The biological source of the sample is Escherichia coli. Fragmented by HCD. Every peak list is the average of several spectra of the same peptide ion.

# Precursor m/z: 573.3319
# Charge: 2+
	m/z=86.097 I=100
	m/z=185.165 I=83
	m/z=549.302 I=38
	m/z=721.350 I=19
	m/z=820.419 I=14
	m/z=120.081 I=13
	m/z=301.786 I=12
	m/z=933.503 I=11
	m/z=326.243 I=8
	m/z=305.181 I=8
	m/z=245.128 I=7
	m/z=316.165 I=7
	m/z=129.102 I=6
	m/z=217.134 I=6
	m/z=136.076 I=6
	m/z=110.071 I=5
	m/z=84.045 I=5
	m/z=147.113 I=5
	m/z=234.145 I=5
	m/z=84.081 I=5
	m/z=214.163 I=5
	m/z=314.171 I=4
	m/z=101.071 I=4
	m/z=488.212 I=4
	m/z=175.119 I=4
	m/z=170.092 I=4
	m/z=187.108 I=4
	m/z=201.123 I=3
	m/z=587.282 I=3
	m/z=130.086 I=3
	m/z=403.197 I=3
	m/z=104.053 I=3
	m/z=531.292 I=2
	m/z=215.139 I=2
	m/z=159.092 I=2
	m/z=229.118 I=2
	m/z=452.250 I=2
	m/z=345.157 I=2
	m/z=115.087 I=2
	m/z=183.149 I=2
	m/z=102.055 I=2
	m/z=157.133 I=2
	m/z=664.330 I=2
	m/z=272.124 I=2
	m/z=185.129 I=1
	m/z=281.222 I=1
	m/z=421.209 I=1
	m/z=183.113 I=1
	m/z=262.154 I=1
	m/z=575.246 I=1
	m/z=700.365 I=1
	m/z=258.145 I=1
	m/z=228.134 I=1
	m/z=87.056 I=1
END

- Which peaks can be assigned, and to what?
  [(147.113, "y1 +K"), (234.145, "y2 +S"), (305.181, "y3 +A"), (452.250, "y4 +F"), (549.302, "y5 +P"), (664.330, "y6 +D"), (721.350, "y7 +G"), (820.419, "y8 +V"), (933.503, "y9 +I"), (326.243, "b3 +LVI"), (129.102, "y1-H2O"), (130.086, "y1-NH3"), (531.292, "y5-H2O"), (185.165, "a2"), (217.134, "int(PF-CO)"), (245.128, "int(PF)"), (272.124, "int(VGD)"), (316.165, "int(PFA)"), (403.197, "int(PFAS)"), (84.081, "K-NH3 immonium"), (86.097, "L/I immonium"), (120.081, "F immonium")]

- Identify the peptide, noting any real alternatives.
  {"LVIVGDPFASK": "99%"}

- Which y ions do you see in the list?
  y1, y2, y3, y4, y5, y6, y7, y8 and y9.

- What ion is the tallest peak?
  The peak at m/z 86.097 comes from L/I immonium, that is, the immonium ion of leucine or isoleucine.

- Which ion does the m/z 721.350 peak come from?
  m/z 721.350 is identified as y7, representing the last 7 residues (GDPFASK), charge 1+.